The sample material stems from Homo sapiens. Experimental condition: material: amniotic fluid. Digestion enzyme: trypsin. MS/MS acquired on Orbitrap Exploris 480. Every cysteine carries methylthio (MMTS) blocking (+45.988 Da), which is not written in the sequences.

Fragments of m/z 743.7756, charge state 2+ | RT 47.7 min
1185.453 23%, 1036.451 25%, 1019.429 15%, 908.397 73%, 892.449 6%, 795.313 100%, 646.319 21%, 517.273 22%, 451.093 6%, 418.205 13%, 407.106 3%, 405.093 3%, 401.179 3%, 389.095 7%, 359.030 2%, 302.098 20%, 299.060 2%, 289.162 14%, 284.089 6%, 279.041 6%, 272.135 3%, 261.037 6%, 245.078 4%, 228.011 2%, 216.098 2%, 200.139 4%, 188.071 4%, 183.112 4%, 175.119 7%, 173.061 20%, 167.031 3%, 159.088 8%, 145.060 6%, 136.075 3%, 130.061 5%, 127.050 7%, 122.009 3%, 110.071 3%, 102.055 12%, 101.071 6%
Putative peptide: GDECQLCEVENR
Est. probability: 0.99
Monoisotopic mass: 1485.5357 Da; Intensity explained: 81%; Cleavages seen: 9 of 11; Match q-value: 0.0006; Order taken from the database: G1-E3
Ion assignments:
795.313  y6
908.397  y7
1036.451  y8
1185.453  y9
517.273  y4
646.319  y5
302.098  b3
1019.429  y8-NH3
289.162  y2
418.205  y3
102.055  imm(E)
389.095  internal ECQ-H2O
175.119  y1
145.060  a2
284.089  b3-H2O
451.093  b4
101.071  imm(Q)
245.078  internal DE
401.179  y3-NH3
272.135  y2-NH3
407.106  internal ECQ